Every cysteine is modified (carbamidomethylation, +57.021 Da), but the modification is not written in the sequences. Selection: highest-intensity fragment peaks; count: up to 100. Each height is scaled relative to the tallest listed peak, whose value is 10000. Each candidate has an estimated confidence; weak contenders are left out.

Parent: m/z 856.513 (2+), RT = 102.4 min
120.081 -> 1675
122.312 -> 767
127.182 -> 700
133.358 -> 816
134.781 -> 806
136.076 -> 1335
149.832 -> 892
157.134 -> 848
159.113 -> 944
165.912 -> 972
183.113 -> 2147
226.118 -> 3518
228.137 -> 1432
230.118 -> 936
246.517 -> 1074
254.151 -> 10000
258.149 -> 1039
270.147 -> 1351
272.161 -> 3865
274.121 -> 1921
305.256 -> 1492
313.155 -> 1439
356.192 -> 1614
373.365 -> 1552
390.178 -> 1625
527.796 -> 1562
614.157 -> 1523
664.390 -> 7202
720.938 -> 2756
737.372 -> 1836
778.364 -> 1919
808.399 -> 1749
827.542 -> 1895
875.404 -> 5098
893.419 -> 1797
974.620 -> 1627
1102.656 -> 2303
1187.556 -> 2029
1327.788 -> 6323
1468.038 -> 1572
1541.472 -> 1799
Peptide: LSALPQQFNVIVALAK
Assignment confidence: fairly high
Modified residues: none
Elemental formula: C80H134N20O21
Theoretical neutral mass: 1711.0032 Da
Share of listed intensity explained: 51%
Cleavages seen: 5 of 15
Organism: Mus musculus
Residues whose order the peaks leave open: L1-A3, P5-Q6, N9-K16
Fragment matches: 120.081 is imm. F, 183.113 is b2-H2O, 226.118 is internal PQ, 254.151 is b3-H2O, 272.161 is b3, 390.178 is internal QFN, 664.390 is y12++, 720.938 is y13++, 827.542 is y8, 974.620 is y9, 1102.656 is y10, 1327.788 is y12

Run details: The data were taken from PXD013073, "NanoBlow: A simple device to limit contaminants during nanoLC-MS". The sample originates from Mus musculus. The sample: material: brain tryptic digest; dose: 100 ng peptide injected. The peptides come from proteins digested with trypsin. Setup: Q Exactive, HCD.